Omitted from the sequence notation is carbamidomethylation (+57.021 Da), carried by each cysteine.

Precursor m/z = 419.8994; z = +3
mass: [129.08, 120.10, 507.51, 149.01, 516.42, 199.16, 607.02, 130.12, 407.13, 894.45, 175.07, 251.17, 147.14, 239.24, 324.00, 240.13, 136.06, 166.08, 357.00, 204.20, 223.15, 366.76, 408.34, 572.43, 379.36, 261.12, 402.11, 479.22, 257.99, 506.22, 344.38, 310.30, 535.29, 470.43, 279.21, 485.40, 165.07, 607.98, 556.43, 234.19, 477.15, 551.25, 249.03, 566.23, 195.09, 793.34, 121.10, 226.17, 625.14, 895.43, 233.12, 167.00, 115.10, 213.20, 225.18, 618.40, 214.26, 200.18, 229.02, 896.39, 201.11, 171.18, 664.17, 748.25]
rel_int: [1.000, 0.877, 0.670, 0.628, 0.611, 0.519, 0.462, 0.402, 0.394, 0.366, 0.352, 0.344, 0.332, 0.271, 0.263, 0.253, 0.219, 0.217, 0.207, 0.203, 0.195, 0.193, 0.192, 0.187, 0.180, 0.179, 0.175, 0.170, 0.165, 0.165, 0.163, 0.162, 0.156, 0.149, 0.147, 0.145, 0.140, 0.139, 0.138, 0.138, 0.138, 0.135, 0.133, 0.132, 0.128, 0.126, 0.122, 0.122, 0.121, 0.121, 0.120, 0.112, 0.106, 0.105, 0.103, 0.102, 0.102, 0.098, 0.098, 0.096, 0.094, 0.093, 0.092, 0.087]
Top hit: IIHTEEKPYK 99%
Elemental formula: C58H92N14O17 | Calculated mass: 1256.6765 Da | Precursor error: -0.1 ppm | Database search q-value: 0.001 | Neutral mass: 1256.676 Da
Matched peaks:
mz,ion
129.08,y1-H2O+
136.06,immonium Y
147.14,y1+
199.16,a2+
233.12,b4++
310.30,y2+
407.13,y3+
516.42,y8++
535.29,y4+
556.43,b9++
664.17,y5+
793.34,y6+
894.45,y7+
895.43,y7+ 13C

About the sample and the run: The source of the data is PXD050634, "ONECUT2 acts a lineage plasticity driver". Sample organism: Homo sapiens. Experimental condition: treatment: Myc-Trap pull-down (bait ONECUT2-myc); extract: Myc-Trap immunoprecipitate, in-gel tryptic digest. Enzyme used for proteolysis: trypsin. The instrument used was Orbitrap Fusion Lumos. Fragment masses are of low resolution, good to about 0.5 m/z.